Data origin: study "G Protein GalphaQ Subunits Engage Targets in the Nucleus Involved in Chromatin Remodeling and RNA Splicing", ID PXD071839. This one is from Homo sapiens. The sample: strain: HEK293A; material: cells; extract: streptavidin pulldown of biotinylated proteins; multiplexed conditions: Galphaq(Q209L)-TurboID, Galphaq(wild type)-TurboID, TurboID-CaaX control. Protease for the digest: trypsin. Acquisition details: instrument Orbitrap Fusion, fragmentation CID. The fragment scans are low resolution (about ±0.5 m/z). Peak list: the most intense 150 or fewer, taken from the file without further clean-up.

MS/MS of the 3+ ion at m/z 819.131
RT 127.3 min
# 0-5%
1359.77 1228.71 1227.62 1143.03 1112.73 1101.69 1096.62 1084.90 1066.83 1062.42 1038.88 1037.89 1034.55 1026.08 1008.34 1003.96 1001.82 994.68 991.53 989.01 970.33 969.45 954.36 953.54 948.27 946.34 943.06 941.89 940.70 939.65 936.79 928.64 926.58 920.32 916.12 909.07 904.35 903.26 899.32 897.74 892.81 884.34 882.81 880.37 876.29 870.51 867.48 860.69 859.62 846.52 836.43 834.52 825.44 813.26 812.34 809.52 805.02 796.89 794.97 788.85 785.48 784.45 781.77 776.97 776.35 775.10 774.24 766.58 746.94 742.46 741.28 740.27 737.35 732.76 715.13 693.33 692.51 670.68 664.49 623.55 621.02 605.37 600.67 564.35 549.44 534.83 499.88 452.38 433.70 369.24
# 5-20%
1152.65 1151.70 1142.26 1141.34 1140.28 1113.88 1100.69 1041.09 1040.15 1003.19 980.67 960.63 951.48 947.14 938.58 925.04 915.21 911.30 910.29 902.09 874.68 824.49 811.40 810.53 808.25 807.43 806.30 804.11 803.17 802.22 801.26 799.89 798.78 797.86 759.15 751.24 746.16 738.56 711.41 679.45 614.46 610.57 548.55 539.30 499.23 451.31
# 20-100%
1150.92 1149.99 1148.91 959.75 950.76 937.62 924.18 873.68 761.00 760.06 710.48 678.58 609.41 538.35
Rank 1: (+304.21)-K(+304.21)EMVMQYINTASK(+304.21)
Assignment confidence: 99%
Mods: a TMTpro tag on the N-terminus, a TMTpro tag on K1 and a TMTpro tag on K13
Molecular formula: C90[13C]21H186N20[15N]6O30S2
Protein: Protein diaphanous homolog 3 (DIAPH3, Q9NSV4)
Protein positions: 152-164
Taxon: Homo sapiens
Neutral mass: 2454.371 Da
Stretches of unproven order: K1-V4
Identified fragments: {"451.31": "y1", "452.38": "y1 isotope", "538.35": "y2", "539.30": "y2 isotope", "609.41": "y3", "610.57": "y3 isotope", "614.46": "b5++", "678.58": "b6++", "710.48": "y4", "711.41": "y4 isotope", "760.06": "b7++", "807.43": "y5-NH3 or b8-H2O++", "824.49": "y5", "825.44": "y5 isotope", "873.68": "b9++", "915.21": "b10-H2O++", "924.18": "b10++", "937.62": "y6", "938.58": "y6 isotope", "950.76": "b11-H2O++", "959.75": "b11++", "1003.19": "b12++", "1096.62": "b4", "1100.69": "y7", "1101.69": "y7 isotope", "1228.71": "y8", "1359.77": "y9"}